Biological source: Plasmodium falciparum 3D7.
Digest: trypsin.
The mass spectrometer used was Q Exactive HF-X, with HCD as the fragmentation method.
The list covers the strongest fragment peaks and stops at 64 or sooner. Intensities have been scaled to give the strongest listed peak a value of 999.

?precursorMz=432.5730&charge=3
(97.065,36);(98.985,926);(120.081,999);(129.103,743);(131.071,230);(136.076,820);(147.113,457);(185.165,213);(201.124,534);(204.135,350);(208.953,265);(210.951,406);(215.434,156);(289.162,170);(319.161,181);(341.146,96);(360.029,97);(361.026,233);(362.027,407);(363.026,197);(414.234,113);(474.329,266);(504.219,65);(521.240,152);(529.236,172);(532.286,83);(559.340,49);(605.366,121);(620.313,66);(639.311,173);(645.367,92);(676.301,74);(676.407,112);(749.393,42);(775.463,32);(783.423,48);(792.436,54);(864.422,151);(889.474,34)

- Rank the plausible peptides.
  NDKYVAMTLIK
Certainty: almost certain, 99%
Alternative assignments: -

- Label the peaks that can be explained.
  y1-H2O = 129.103 | immonium Y = 136.076 | y1 = 147.113 | b3-NH3 = 341.146 | y4 = 474.329 | b4 = 521.240 | y5 = 605.366 | b5 = 620.313 | y6 = 676.407 | y7 = 775.463

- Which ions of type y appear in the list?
  y1, y4, y5, y6 and y7.

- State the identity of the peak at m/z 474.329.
  Peak at m/z 474.329, assigned y4: the last 4 residues (TLIK), charge 1+.

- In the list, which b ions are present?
  b4 and b5.

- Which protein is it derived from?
  Fumarate hydratase (PF3D7_0927300, Q8I2N6), residues 165 to 175.